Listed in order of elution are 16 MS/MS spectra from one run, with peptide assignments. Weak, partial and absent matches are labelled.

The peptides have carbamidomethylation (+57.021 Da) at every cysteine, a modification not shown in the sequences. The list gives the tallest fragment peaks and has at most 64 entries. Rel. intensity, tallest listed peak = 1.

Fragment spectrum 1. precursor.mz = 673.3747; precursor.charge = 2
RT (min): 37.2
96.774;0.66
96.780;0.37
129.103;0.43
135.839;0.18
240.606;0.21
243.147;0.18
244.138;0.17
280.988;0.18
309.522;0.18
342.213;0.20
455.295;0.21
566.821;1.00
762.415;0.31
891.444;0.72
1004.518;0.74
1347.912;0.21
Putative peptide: VNKLESTQTAVR
Probability: 90%
Other candidates: none found
Marked peaks: b3 = 342.21, b4 = 455.30, y10++ = 566.82, y7 = 762.42, y8 = 891.44, y9 = 1004.52

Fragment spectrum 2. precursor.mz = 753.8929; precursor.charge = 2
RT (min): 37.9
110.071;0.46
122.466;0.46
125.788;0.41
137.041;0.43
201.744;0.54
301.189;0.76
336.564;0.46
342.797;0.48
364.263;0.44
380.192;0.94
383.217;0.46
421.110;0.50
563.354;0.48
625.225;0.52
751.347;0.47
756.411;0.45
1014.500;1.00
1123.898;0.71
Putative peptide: IEHIEEPKTEPGK
Probability: 90%
Other candidates: none found
Marked peaks: Imm-H = 110.07, y3 = 301.19, b3 = 380.19, y7 = 756.41, y9 = 1014.50

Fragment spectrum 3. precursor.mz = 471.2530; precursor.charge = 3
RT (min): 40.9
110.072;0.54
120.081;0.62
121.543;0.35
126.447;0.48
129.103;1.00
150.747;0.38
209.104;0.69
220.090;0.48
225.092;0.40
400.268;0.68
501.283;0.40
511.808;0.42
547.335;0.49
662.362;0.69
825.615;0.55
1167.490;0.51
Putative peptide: AHQTALQDFPKR
Probability: 90%
Other candidates: none found
Marked peaks: Imm-H = 110.07, Imm-F = 120.08, b2 = 209.10, y3 = 400.27, y4 = 547.34, y5 = 662.36

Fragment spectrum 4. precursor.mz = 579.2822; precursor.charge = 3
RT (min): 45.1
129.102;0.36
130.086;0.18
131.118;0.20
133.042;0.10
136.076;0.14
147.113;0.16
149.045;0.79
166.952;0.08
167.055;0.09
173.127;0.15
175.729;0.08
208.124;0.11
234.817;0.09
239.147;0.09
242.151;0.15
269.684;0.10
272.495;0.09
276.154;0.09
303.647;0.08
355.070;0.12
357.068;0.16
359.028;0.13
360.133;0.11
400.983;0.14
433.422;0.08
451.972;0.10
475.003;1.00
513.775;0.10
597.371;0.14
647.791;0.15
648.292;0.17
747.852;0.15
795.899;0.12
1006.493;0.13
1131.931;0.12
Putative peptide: LQTVCQACIKEEEK
Probability: 90%
Other candidates: none found
Marked peaks: y1-H2O = 129.10, y1-NH3 = 130.09, Imm-C(cam) = 133.04, y1 = 147.11, b2 = 242.15, y2 = 276.15, y10++ = 647.79, y10++ 13C = 648.29, y12++ = 747.85, y8 = 1006.49

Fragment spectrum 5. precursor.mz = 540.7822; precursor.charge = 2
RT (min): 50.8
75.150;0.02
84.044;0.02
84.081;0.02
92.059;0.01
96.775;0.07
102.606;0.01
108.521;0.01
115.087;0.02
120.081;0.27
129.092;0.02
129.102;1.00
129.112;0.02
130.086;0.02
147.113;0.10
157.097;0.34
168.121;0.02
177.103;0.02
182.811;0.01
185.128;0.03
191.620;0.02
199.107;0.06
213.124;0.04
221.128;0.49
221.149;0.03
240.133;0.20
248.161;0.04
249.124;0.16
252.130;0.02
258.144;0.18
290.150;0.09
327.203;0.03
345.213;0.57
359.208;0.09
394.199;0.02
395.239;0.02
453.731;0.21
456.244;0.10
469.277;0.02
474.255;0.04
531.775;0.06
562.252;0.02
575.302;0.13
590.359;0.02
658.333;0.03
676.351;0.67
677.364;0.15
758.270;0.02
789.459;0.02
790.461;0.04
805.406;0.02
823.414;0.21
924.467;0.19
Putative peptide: GVTFTTEPTK
Probability: 99%
Other candidates: none found
Marked peaks: Imm-E-H2O = 84.04, Imm-K-NH3 = 84.08, Imm-F = 120.08, a2 = 129.10, y1-NH3 = 130.09, y1 = 147.11, b2 = 157.10, internal-PT = 199.11, internal-TF-CO = 221.13, b3-H2O = 240.13, y2 = 248.16, internal-TF = 249.12, b3 = 258.14, y3-H2O = 327.20, y3 = 345.21, y8-H2O++ = 453.73, y4-H2O = 456.24, y4 = 474.26, precursor-H2O++ = 531.78, y5 = 575.30, y6 = 676.35, y7-H2O = 805.41, y7 = 823.41, y8 = 924.47

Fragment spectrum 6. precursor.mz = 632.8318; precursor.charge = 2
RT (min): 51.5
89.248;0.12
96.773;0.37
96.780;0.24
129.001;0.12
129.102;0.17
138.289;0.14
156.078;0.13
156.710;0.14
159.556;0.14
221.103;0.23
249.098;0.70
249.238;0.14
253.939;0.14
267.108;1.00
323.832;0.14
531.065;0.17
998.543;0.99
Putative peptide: EHPELEGVINK
Probability: 60%
Other candidates: none found
Marked peaks: y1-H2O = 129.10, b2-H2O = 249.10, b2 = 267.11, y9 = 998.54

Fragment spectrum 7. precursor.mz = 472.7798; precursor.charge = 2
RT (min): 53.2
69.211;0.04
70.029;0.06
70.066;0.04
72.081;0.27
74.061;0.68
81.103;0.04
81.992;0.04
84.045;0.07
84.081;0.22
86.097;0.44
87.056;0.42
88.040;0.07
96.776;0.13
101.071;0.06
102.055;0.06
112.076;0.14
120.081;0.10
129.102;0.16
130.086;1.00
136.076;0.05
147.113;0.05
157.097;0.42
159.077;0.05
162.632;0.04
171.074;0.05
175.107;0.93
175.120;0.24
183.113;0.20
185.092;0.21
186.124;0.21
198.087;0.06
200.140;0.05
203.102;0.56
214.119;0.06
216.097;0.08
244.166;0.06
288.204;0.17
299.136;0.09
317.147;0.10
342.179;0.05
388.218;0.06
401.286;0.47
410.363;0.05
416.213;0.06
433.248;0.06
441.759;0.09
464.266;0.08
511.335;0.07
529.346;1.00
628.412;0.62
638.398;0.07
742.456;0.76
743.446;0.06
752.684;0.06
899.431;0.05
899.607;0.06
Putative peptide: TTNVQLLR
Probability: 99%
Other candidates: none found
Marked peaks: Imm-V = 72.08, a1 = 74.06, Imm-Q-NH3 = 84.05, Imm-L/I = 86.10, Imm-N = 87.06, Imm-Q = 101.07, a2 = 175.11, y1 = 175.12, b2-H2O = 185.09, internal-NV-CO = 186.12, internal-TN-H2O = 198.09, b2 = 203.10, internal-NV = 214.12, internal-TN = 216.10, y2 = 288.20, b3-H2O = 299.14, b3 = 317.15, internal-NVQ = 342.18, a4 = 388.22, y3 = 401.29, b4 = 416.21, precursor-NH3++ = 464.27, y4-H2O = 511.34, y4 = 529.35, y5 = 628.41, y6 = 742.46

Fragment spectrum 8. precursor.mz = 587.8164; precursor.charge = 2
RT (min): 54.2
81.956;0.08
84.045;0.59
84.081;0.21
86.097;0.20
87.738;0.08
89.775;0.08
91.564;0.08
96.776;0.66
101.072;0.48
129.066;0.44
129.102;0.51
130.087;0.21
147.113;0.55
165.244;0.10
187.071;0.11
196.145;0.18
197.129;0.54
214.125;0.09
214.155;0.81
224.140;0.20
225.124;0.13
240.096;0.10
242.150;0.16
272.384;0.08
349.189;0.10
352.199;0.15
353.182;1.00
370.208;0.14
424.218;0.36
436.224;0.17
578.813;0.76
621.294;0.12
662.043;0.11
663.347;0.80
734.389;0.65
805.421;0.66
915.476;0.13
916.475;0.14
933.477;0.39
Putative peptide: QLQAAGGISAMK
Probability: 99%
Other candidates: none found
Marked peaks: Imm-Q-NH3 = 84.05, Imm-K-NH3 = 84.08, Imm-L/I = 86.10, a1 = 101.07, internal-AG = 129.07, y1-H2O = 129.10, y1-NH3 = 130.09, y1 = 147.11, a2 = 214.16, b2-H2O = 224.14, b2-NH3 = 225.12, b2 = 242.15, y3 = 349.19, b3-H2O = 352.20, b3-NH3 = 353.18, b3 = 370.21, b4-NH3 = 424.22, y4 = 436.22, precursor-H2O++ = 578.81, y7 = 663.35, y8 = 734.39, y9 = 805.42, y10-H2O = 915.48, y10-H2O 13C = 916.48, y10 = 933.48

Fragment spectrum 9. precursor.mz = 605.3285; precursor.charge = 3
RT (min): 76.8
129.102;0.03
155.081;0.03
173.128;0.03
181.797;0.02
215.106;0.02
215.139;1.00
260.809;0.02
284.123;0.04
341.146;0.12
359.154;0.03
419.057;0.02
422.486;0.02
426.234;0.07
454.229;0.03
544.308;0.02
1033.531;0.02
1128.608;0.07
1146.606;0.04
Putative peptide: IPLKQYGTASSPGEGLPV
Probability: 60%
Other candidates: none found
Marked peaks: internal-PG = 155.08, y2 = 215.14, internal-PGE = 284.12, internal-PGEG = 341.15, internal-PGEGL = 454.23, b11-H2O = 1128.61, b11 = 1146.61

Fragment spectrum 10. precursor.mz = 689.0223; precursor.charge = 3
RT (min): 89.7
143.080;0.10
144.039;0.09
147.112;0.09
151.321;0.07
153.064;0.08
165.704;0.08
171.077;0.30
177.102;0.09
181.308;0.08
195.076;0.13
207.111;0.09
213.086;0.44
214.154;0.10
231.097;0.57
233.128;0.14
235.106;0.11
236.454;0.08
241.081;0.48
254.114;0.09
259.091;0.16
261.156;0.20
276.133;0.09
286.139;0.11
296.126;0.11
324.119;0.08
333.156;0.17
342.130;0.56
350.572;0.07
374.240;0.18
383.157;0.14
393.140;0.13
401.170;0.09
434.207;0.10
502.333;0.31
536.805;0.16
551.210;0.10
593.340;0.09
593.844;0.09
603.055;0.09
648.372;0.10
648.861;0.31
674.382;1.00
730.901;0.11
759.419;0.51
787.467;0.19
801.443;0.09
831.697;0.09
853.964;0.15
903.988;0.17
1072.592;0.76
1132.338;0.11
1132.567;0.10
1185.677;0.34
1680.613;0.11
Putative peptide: EETSTGFQLGDLIGDKLNK
Probability: 99%
Other candidates: none found
Marked peaks: y1 = 147.11, a2 = 231.10, b2-H2O = 241.08, b2 = 259.09, y2 = 261.16, internal-FQ = 276.13, internal-LGD = 286.14, internal-GFQ = 333.16, b3-H2O = 342.13, y3 = 374.24, y4 = 502.33, y10++ = 536.81, y11++ = 593.34, y11++ 13C = 593.84, y12-H2O++ = 648.37, y12-NH3++ = 648.86, y6 = 674.38, y13++ = 730.90, y14++ = 759.42, y7 = 787.47, y15-NH3++ = 801.44, y17++ = 903.99, y10 = 1072.59, y11 = 1185.68

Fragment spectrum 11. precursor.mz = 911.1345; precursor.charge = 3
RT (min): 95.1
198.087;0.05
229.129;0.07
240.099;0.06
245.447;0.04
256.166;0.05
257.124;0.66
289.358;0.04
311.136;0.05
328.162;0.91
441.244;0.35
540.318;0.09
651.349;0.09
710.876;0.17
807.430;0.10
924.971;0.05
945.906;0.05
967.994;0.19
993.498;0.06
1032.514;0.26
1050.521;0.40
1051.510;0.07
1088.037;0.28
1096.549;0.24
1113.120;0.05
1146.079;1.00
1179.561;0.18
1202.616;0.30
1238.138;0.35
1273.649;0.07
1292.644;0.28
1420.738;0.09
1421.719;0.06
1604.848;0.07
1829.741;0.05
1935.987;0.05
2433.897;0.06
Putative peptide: NAAAIVQESGADALKLEGGEGVFESIR
Probability: 99%
Other candidates: none found
Marked peaks: a3 = 229.13, b3-NH3 = 240.10, internal-AAI = 256.17, b3 = 257.12, b4-NH3 = 311.14, b4 = 328.16, b5 = 441.24, b6 = 540.32, y5 = 651.35, y13++ = 710.88, y7 = 807.43, y19++ = 967.99, y9 = 993.50, y20++ = 1032.51, y10 = 1050.52, y21-NH3++ = 1088.04, y21++ = 1096.55, y22++ = 1146.08, y11 = 1179.56, y23++ = 1202.62, y24++ = 1238.14, y25++ = 1273.65, y12 = 1292.64, y13 = 1420.74, b15-H2O = 1421.72, y15 = 1604.85

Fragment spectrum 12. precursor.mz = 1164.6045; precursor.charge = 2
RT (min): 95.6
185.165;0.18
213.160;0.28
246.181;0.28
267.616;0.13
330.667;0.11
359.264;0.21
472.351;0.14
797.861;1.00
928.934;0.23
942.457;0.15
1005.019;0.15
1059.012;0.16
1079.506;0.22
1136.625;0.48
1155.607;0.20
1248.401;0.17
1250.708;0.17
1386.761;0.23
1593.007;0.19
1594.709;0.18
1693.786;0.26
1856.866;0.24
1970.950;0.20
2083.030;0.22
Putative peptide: VLLENEEDHLSAEDVYLLVK
Probability: 90%
Other candidates: none found
Marked peaks: a2 = 185.17, b2 = 213.16, y2 = 246.18, y3 = 359.26, y4 = 472.35, b14++ = 797.86, b16++ = 928.93, b8 = 942.46, b9 = 1079.51, y10 = 1136.63, precursor-H2O++ = 1155.61, y12 = 1386.76, b14 = 1594.71, b15 = 1693.79, b16 = 1856.87, b18 = 2083.03

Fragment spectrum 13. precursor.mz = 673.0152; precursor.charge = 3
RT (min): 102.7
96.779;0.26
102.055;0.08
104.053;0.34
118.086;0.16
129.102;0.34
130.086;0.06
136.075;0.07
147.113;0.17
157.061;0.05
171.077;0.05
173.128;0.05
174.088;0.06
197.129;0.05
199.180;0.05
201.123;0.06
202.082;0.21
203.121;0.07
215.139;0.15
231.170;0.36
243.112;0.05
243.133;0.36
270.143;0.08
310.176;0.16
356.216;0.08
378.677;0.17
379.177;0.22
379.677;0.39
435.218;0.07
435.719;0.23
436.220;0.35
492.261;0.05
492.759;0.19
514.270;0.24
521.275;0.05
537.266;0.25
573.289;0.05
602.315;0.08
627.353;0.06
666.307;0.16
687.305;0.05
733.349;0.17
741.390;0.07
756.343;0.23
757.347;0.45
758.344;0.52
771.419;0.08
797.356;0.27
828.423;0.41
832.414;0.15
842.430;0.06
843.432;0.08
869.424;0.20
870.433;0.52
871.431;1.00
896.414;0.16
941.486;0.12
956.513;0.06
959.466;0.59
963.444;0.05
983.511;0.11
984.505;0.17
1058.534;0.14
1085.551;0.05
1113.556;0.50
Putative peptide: LKDDTVVSTVMSNLGFYK
Probability: 99%
Other candidates: none found
Marked peaks: Imm-M = 104.05, y1-H2O = 129.10, y1-NH3 = 130.09, Imm-Y = 136.08, y1 = 147.11, y2 = 310.18, y4 = 514.27, b10-NH3++ = 521.28, b5 = 573.29, y5 = 627.35, y6 = 741.39, b7 = 771.42, y7 = 828.42, b9-H2O = 941.49, y8 = 959.47, y9 = 1058.53

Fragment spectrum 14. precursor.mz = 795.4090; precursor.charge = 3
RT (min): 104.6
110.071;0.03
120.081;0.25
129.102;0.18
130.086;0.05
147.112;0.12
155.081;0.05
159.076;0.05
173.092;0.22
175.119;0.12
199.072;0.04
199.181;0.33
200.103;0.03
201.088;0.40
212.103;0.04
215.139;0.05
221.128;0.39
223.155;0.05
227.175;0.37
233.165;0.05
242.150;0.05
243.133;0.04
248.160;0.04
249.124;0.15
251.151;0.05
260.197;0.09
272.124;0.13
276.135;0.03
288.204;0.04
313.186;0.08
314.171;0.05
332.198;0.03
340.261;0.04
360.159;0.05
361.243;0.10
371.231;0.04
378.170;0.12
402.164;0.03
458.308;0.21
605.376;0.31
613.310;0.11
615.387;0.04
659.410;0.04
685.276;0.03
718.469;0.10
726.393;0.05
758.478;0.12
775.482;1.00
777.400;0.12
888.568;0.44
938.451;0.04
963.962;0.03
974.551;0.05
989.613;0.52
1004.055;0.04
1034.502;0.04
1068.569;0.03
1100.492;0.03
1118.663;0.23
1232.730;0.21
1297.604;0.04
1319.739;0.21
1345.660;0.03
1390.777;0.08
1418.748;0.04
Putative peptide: TFELEFAKDTDLSEVQAVLTK
Probability: 99%
Other candidates: none found
Marked peaks: Imm-F = 120.08, y1-H2O = 129.10, y1-NH3 = 130.09, y1 = 147.11, a2 = 221.13, y2 = 248.16, b2 = 249.12, b3-H2O = 360.16, y3 = 361.24, y7-NH3++ = 371.23, b3 = 378.17, y6 = 659.41, y7 = 758.48, y9 = 974.55, y18++ = 1004.06, y19++ = 1068.57, b11 = 1297.60, y13 = 1418.75
Probable second peptide in the scan: AEASNETIGLFGLLR/2 at m/z 795.93, with y1 = 175.12, b2 = 201.09, b3 = 272.12, y2 = 288.20, y4 = 458.31, y5 = 605.38, y7 = 775.48, y8 = 888.57, y9 = 989.61, y10 = 1118.66, y12 = 1319.74, y13 = 1390.78

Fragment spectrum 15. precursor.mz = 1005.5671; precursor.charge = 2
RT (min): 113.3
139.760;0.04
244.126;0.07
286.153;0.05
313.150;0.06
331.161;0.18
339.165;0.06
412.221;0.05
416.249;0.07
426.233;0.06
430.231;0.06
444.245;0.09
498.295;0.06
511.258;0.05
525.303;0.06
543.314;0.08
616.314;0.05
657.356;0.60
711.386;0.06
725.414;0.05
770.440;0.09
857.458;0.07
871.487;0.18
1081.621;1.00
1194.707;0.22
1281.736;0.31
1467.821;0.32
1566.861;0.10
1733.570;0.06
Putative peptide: LSSGVVWSLPITLPVDAQK
Probability: 90%
Other candidates: none found
Marked peaks: internal-SGV = 244.13, internal-VW = 286.15, internal-SSGV = 331.16, a5 = 416.25, b5-H2O = 426.23, b5 = 444.25, b6-H2O = 525.30, b6 = 543.31, y6 = 657.36, b7-H2O = 711.39, y13-H2O++ = 725.41, y7 = 770.44, y8 = 871.49, y10 = 1081.62, y11 = 1194.71, y12 = 1281.74, y13 = 1467.82

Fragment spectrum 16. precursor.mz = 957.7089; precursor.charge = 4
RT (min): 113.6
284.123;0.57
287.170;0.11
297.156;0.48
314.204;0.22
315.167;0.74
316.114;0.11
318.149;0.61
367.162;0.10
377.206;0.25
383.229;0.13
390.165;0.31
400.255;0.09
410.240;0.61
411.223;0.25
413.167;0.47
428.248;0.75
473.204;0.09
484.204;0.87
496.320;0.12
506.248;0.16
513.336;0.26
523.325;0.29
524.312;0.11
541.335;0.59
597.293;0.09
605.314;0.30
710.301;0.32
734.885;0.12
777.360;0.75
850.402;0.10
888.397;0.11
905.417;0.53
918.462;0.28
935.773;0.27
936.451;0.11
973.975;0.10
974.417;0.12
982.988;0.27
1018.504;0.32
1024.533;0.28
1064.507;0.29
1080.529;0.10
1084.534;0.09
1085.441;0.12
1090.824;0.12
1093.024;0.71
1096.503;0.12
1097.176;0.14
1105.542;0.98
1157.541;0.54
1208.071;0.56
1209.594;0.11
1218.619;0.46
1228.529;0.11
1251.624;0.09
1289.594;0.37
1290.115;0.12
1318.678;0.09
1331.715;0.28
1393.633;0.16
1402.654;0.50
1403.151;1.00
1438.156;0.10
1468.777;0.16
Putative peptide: LNSLLPADEAPEYTEGYEGFYHLLSIQGDVEETK
Probability: 99%
Other candidates: none found
Marked peaks: internal-PAD = 284.12, a3 = 287.17, b3-H2O = 297.16, b3 = 315.17, internal-ADE = 316.11, y3 = 377.21, internal-PEY = 390.17, a4 = 400.26, b4-H2O = 410.24, b4-NH3 = 411.22, internal-PADE = 413.17, b4 = 428.25, internal-PADEA = 484.20, y4 = 506.25, a5 = 513.34, b5-H2O = 523.33, b5-NH3 = 524.31, b5 = 541.34, y5 = 605.31, y13++ = 734.89, y7 = 777.36, y8-NH3 = 888.40, y8 = 905.42, y16++ = 918.46, b9-NH3 = 936.45, y17-H2O++ = 973.98, y17++ = 982.99, y9 = 1018.50, b10 = 1024.53, y18++ = 1064.51, y19++ = 1093.02, y29+++ = 1096.50, y10 = 1105.54, y20++ = 1157.54, y21++ = 1208.07, y11 = 1218.62, y22++ = 1289.59, y12 = 1331.72, y24-H2O++ = 1393.63, y24++ = 1402.65, y24++ 13C = 1403.15, y25++ = 1438.16, y13 = 1468.78

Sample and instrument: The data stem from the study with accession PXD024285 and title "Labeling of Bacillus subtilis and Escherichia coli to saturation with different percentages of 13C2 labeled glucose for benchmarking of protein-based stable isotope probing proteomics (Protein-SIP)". The study covers Escherichia coli and Bacillus subtilis subsp. subtilis 6051-HGW. Conditions of this sample: strain: ATCC 6051; material: cells; medium: Bacillus minimal medium with glucose; treatment: glucose-2-13C labeling; dose: 0% 13C2 glucose (natural abundance). For digestion, trypsin was used. MS2 spectra: HCD, acquired on Q Exactive Plus.